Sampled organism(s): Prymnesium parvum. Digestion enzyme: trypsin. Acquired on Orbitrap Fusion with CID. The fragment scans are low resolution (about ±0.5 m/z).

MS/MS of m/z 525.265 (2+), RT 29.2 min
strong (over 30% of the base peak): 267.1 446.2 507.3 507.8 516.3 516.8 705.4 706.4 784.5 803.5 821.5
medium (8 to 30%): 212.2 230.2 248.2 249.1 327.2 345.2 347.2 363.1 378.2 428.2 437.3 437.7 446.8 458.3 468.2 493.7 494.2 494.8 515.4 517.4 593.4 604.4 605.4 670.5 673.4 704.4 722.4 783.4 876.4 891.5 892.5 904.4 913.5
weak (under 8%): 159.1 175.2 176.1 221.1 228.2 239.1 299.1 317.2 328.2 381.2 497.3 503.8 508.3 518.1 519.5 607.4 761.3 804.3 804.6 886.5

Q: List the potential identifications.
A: GTSVTSPMAAK
Confidence: 99%

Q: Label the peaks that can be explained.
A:
159.1: b2
228.2: b3-H2O
317.2: a4
327.2: b4-H2O
345.2: b4
428.2: b5-H2O
446.2: b5
516.3: p-H2O 2+
604.4: y6
605.4: y6 iso1
705.4: y7
706.4: y7 iso1
761.3: b8
891.5: y9

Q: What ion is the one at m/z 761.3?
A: The ion at m/z 761.3 is b8, corresponding to the first 8 residues (GTSVTSPM), charge 1+.

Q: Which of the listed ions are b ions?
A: b2, b4, b5 and b8.

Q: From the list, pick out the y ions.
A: y6, y7 and y9.

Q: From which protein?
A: Myosin motor domain-containing protein (AB1Y20_010655, A0AB34IPD0), residues 828 to 838.